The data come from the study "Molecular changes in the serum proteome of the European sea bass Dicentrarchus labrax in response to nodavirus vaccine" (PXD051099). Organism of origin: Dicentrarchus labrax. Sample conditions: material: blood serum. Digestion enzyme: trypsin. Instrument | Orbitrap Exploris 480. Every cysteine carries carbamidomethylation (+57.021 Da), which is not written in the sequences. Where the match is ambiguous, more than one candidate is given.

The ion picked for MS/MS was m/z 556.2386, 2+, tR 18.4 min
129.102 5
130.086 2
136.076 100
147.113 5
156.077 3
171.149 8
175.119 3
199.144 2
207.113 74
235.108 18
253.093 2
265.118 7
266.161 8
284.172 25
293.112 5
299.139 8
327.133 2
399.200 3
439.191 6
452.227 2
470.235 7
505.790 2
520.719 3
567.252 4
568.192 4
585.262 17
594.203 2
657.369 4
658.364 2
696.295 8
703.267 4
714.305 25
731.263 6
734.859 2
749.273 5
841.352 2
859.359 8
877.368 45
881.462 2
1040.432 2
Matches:
1) AYYEDADHK (confidence 0.99)
Modified residues: none
Formula: C49H66N12O18
Theoretical neutral mass: 1110.4618 Da
Mass error: +0.8 ppm
Bonds covered: 8 of 8
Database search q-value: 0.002
Source protein: Alpha-2-macroglobulin (LOC127362165, A0A8P4G730)
Residues: 447-455
Taxon: Dicentrarchus labrax
Precursor neutral mass: 1110.463 Da
Order taken from the database: none
Ions assigned:
- y1-H2O, 129.102
- y1-NH3, 130.086
- Imm-Y, 136.076
- y1, 147.113
- a2, 207.113
- b2, 235.108
- int. DH, 253.093
- int. YE-CO, 265.118
- y2-H2O, 266.161
- y2, 284.172
- int. YE, 293.112
- int. YY-CO, 299.139
- int. YY, 327.133
- y3, 399.200
- y7 2+, 439.191
- y4-H2O, 452.227
- y4, 470.235
- y8 2+, 520.719
- y5-H2O, 567.252
- y5, 585.262
- y6-H2O, 696.295
- y6, 714.305
- y7-H2O, 859.359
- y7, 877.368
- y8, 1040.432